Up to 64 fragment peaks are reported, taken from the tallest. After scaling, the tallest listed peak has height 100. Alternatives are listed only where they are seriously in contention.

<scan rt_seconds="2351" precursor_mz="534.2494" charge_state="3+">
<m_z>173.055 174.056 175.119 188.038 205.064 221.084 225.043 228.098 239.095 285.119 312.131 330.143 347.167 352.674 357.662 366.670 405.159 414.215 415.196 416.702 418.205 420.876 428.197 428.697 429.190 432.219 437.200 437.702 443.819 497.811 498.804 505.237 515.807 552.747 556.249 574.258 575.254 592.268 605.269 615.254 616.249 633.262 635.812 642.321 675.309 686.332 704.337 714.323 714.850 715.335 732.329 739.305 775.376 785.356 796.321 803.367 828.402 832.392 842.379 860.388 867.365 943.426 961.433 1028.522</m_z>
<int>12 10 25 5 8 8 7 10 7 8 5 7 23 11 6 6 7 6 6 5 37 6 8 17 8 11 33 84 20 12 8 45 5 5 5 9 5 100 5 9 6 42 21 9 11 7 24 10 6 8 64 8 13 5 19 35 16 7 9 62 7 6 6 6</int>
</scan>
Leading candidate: GDGTGGQSIWHDKDK [90%]
PTMs: none | Precursor error: -0.9 ppm | Share of listed intensity explained: 8% | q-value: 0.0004 | From protein: Peptidyl-prolyl cis-trans isomerase (SPD_0672, A0A0H2ZR80) | Observed mass: 1599.726 Da | Order not shown by the fragments: G1-D2, G5-Q7, S8-I9, H11-K15
Labelled peaks:
173.055	b2
635.812	y11++
642.321	y5
686.332	y12++
714.850	y13++
828.402	y6
1028.522	y8

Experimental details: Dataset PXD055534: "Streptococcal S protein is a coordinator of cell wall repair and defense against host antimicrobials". Organism: Streptococcus pneumoniae D39. Experimental condition: strain: D39; material: cell lysate; medium: C+Y medium; time: exponential phase (OD600 0.2); extract: GFP-Trap pull-down. For digestion, trypsin was used. The mass spectrometer was Orbitrap Exploris 480.